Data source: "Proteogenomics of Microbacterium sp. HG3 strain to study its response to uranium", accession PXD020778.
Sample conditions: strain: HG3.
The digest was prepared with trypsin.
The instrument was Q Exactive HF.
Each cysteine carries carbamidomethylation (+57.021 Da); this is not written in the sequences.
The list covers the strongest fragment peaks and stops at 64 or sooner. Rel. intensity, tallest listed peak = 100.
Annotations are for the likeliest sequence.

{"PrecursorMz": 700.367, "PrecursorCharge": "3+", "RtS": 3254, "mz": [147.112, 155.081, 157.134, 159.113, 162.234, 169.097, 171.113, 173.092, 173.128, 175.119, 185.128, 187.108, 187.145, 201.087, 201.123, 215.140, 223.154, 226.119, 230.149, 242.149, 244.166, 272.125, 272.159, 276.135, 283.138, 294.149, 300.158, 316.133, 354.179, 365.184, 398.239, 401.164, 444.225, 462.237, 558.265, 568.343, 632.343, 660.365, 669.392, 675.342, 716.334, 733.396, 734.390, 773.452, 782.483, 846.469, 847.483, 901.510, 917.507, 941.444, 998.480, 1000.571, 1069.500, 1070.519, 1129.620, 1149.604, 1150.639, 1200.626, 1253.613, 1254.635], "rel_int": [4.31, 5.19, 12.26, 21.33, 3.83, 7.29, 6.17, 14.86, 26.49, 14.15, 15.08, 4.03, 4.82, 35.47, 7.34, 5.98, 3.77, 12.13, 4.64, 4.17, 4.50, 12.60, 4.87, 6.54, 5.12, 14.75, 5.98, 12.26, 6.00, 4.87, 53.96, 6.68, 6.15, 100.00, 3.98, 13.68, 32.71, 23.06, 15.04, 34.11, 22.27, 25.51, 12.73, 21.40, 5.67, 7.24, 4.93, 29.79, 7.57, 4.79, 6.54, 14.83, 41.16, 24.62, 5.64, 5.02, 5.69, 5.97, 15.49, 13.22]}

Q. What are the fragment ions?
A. 462.237 -> y4, 398.239 -> y4-CH4SO, 1069.500 -> b11, 675.342 -> b14-NH3++, 632.343 -> y6, 733.396 -> y7, 716.334 -> b7, 159.113 -> a2, 1253.613 -> b13, 185.128 -> internal AL, 669.392 -> y7-CH4SO, 294.149 -> y2, 568.343 -> y6-CH4SO, 734.390 -> b15++, 157.134 -> internal AL-CO, 316.133 -> internal PAM[Oxidation], 226.119 -> internal PQ, 917.507 -> y9, 169.097 -> b2-H2O, 846.469 -> y8, 276.135 -> y2-H2O, 998.480 -> b10, 171.113 -> internal VA, 444.225 -> y4-H2O, 354.179 -> internal PQGA, 215.140 -> internal IT, 283.138 -> internal PQG, 272.159 -> internal ITG, 365.184 -> y3, 187.145 -> internal IT-CO, 941.444 -> b9, 230.149 -> a3, 147.112 -> y1, 242.149 -> internal GAL, 187.108 -> b2, 558.265 -> b5

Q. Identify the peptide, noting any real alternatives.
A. SVAYHGTPQGALAITGIPAM[Oxidation]K - 0.99

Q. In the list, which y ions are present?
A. y1, y2, y3, y4, y6, y7, y8 and y9.

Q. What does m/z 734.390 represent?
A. The ion b15++ gives the peak at m/z 734.390; it corresponds to the first 15 residues (SVAYHGTPQGALAIT), charge 2+.

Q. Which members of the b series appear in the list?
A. b2, b5, b7, b9, b10, b11, b13 and b15.

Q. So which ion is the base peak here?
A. The signal at m/z 462.237 corresponds to y4, namely the last 4 residues (PAMK), charge 1+.